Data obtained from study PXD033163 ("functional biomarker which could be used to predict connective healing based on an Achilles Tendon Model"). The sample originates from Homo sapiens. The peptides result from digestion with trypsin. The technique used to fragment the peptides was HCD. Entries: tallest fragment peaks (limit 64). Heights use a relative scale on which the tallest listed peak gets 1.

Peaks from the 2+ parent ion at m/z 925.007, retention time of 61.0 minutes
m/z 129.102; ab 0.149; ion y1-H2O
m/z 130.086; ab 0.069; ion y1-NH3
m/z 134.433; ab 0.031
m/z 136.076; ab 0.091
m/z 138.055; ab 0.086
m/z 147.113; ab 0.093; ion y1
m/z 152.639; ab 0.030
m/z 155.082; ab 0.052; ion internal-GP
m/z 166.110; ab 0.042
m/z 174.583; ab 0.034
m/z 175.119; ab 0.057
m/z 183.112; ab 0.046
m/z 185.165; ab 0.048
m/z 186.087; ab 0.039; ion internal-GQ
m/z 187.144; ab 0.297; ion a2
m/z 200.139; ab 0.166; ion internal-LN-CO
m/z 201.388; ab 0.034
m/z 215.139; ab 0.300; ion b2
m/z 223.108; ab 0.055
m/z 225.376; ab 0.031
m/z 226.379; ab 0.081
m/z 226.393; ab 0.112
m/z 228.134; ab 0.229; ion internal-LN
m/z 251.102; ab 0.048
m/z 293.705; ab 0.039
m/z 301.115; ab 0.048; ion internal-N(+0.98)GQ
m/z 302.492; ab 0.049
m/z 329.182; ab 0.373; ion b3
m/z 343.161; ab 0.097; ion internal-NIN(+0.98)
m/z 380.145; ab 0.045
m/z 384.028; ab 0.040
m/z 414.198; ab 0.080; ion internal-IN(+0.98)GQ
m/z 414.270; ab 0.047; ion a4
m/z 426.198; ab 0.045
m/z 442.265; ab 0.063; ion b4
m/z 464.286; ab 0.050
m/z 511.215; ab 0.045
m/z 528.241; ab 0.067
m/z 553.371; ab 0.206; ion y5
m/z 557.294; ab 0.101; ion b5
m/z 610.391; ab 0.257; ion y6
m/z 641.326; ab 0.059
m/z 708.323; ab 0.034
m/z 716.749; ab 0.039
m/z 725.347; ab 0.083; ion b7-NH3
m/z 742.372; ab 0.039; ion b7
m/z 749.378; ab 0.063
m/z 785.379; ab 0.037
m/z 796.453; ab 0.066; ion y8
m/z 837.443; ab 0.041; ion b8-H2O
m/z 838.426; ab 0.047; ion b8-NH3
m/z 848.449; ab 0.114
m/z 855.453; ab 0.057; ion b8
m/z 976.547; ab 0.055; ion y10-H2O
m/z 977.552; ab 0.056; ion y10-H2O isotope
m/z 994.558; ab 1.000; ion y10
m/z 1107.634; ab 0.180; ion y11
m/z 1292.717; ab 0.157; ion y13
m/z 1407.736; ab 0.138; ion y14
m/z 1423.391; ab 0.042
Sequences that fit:
1) TLNIN(+0.98)GQIPTGEGPPLVK (near certain)
Modified residues: deamidation on N5
Intensity explained: 74%
Species: Homo sapiens
Measured neutral mass: 1847.999 Da
Residues whose order the peaks leave open: T1-L2, G6-Q7, P9-T10, G11-E12, P14-V17